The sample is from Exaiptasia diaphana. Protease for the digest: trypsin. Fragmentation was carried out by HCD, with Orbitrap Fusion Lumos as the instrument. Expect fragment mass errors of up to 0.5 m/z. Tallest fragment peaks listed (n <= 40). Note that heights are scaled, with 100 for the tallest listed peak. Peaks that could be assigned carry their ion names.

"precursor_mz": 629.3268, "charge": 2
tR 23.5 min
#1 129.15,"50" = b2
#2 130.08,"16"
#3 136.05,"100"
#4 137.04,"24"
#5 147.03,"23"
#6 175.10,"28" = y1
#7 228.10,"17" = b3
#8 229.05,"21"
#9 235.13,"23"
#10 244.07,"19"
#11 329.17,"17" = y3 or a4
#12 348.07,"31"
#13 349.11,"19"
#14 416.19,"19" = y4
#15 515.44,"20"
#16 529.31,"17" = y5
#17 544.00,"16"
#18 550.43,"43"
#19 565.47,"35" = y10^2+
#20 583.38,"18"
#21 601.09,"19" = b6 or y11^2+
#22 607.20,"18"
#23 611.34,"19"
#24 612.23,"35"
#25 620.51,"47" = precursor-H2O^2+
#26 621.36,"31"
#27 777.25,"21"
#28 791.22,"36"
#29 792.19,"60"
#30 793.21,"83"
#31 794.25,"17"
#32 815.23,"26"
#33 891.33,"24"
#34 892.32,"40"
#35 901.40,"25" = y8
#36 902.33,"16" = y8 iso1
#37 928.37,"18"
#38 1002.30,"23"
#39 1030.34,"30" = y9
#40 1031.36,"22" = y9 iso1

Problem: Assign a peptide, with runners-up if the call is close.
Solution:
- GAVEEDKISGPR	0.99